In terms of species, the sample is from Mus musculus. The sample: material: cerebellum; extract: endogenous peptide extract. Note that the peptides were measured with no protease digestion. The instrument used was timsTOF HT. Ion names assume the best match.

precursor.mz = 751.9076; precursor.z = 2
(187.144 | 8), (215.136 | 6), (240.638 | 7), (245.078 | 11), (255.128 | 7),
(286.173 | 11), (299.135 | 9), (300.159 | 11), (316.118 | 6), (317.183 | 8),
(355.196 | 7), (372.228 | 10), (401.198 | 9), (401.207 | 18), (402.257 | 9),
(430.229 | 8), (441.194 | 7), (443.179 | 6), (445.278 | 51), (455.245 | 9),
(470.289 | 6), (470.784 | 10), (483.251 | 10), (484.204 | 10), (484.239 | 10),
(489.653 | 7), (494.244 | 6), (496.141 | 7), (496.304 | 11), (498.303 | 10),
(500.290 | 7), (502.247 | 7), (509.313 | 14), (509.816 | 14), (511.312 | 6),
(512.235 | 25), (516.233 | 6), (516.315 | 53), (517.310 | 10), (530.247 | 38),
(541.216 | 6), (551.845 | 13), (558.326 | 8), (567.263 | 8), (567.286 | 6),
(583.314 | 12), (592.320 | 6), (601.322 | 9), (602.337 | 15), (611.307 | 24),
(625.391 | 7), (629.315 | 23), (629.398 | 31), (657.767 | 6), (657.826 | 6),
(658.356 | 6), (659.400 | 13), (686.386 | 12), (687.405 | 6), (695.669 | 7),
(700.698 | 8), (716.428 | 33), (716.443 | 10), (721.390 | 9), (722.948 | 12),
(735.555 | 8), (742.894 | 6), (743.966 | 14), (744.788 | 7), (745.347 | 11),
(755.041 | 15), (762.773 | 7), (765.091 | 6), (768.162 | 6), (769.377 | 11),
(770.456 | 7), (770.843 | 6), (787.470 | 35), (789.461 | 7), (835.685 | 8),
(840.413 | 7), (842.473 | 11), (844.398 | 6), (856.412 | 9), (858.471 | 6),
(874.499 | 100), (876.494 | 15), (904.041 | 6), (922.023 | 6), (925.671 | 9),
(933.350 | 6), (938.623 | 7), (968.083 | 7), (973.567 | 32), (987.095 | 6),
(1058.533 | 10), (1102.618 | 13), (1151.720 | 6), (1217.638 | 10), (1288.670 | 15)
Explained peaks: 317.18 [y3 +QGL], 445.28 [y4 +K], 516.32 [y5 +A], 629.40 [y6 +L], 716.43 [y7 +S], 787.47 [y8 +A], 874.50 [y9 +S], 973.57 [y10 +V], 1102.62 [y11 +E], 1217.64 [y12 +D], 1288.67 [y13 +A], 215.14 [b2 +TL], 286.17 [b3 +A], 401.21 [b4 +D], 530.25 [b5 +E], 629.32 [b6 +V], 1058.53 [b11], 300.16 [y3-NH3], 512.24 [b5-H2O], 611.31 [b6-H2O], 769.38 [b8-H2O], 856.41 [b9-H2O], 187.14 [a2], 601.32 [a6], 742.89 [precursor-H2O 2+], 245.08 [internal-DE]
Hits:
  TLADEVSASLAKQGL (secure)
Mods: none
Theoretical neutral mass: 1501.7988 Da
Mass error: +1.2 ppm
Share of listed intensity explained: 49%
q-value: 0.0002
Source protein: Microtubule-associated protein tau (Mapt, P10637)
Position in protein: 719-733